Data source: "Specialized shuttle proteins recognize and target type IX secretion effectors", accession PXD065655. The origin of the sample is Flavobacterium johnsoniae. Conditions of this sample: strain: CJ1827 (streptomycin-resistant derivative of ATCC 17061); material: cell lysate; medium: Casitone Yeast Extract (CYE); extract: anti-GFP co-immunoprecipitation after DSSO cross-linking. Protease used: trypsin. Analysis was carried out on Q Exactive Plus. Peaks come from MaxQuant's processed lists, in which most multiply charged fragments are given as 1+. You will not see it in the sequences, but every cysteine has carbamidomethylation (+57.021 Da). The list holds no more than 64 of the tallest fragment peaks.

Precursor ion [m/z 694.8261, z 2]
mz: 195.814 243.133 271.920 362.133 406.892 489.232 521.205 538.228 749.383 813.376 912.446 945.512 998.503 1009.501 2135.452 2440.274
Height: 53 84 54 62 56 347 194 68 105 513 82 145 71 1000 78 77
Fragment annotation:
362.133  b3-H2O
749.383  y6-CH4SO
813.376  y6
912.446  y7
1009.501  y8
Assignment: ESYPVYINM[+15.9949]EK
Assignment confidence: good, 90%
Formula: C62H93N13O21S; Calculated mass: 1387.6330 Da; Backbone bonds with an ion: 3 of 10; Precursor neutral mass: 1387.638 Da